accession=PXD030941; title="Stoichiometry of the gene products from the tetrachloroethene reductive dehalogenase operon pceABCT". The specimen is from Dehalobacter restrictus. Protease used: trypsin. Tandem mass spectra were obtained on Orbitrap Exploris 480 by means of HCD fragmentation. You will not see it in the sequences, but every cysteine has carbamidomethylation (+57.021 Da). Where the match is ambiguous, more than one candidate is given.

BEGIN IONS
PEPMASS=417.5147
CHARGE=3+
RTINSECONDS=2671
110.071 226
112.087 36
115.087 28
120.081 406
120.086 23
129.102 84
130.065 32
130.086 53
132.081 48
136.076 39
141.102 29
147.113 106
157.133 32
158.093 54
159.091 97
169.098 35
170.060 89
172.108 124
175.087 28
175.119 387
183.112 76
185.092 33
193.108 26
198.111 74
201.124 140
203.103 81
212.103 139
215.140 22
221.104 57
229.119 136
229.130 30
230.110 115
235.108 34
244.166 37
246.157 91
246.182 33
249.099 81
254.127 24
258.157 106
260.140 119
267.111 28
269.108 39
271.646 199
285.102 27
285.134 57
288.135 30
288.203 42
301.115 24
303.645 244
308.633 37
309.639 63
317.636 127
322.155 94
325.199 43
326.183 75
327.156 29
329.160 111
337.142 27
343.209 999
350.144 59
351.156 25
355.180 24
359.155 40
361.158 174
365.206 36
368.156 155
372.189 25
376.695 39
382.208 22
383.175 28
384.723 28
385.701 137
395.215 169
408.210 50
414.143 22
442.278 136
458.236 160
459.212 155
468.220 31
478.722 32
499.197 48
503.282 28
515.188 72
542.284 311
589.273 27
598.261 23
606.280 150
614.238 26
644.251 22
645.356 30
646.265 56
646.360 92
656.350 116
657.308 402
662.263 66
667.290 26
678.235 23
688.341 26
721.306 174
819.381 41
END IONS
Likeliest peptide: TEHM(ox)FMDPAR
How sure: 75%
Close rivals: TEHMFM(ox)DPAR (prob. 20%)
From protein: Pyruvate, phosphate dikinase (GQ588_03370, A0A857DGC1); Residues: 561-570; Observed mass: 1249.522 Da
Ion assignments for the first candidate: 343.209 -> y3; 120.081 -> F immonium; 175.119 -> y1; 110.071 -> H immonium; 458.236 -> y4; 368.156 -> b3; 172.108 -> y3(2+); 246.157 -> y2; 203.103 -> a2; 326.183 -> y3-NH3; 515.188 -> b4; 662.263 -> b5; 350.144 -> b3-H2O; 158.093 -> y1-NH3; 325.199 -> y3-H2O; 819.381 -> y7-CH4SO; 112.087 -> R-NH3 immonium; 229.130 -> y2-NH3; 589.273 -> y5; 598.261 -> b5-CH4SO; 414.143 -> int EHM(ox); 644.251 -> b5-H2O